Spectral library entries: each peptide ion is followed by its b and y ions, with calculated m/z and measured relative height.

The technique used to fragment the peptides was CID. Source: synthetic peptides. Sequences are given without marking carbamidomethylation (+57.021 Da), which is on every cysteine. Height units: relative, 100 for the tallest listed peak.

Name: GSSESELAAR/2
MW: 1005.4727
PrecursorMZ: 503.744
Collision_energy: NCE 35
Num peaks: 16
175.119 14 y1
246.156 60 y2
317.193 66 y3
361.135 17 b4
430.277 66 y4
431.717 77 y8(2+)
448.167 11 b5
475.233 6 y9(2+)
559.320 51 y5
577.210 17 b6
646.352 100 y6
690.294 31 b7
761.331 43 b8
775.394 23 y7
832.368 20 b9
862.427 23 y8

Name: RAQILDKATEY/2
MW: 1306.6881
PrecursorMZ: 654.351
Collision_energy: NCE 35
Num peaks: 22
228.146 2 b2
311.124 7 y2
356.204 15 b3
412.171 14 y3
413.251 4 b7(2+)
448.769 15 b8(2+)
469.288 48 b4
476.753 4 y8(2+)
483.209 5 y4
499.293 21 b9(2+)
540.782 10 y9(2+)
563.814 71 b10(2+)
582.372 78 b5
611.304 27 y5
697.399 100 b6
726.330 10 y6
825.494 48 b7
839.415 4 y7
896.531 50 b8
952.499 2 y8
997.579 15 b9
1151.594 1 y10

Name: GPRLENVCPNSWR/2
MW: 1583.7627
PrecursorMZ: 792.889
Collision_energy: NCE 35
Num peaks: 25
311.183 13 b3
361.198 8 y2
424.267 8 b4
448.230 10 y3
516.738 3 y8(2+)
553.309 52 b5
562.273 5 y4
612.793 3 b11(2+)
637.801 3 y10(2+)
659.326 68 y5
667.352 16 b6
705.833 2 b12(2+)
715.852 21 y11(2+)
764.378 32 y12(2+)
766.421 39 b7
819.357 63 y6
918.425 29 y7
926.451 61 b8
1023.504 3 b9
1032.468 100 y8
1137.547 23 b10
1161.511 34 y9
1224.579 15 b11
1274.595 48 y10
1410.658 27 b12

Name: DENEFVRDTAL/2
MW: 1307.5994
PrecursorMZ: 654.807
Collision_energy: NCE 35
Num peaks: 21
203.139 3 y2
245.077 3 b2
359.120 2 b3
419.214 1 y4
488.162 8 b4
503.217 1 b8(2+)
532.772 5 y9(2+)
553.741 17 b9(2+)
575.315 41 y5
589.260 100 b10(2+)
597.293 1 y10(2+)
635.231 5 b5
674.383 11 y6
734.299 14 b6
821.452 15 y7
890.400 7 b7
950.494 3 y8
1005.427 2 b8
1064.537 4 y9
1106.475 14 b9
1177.512 7 b10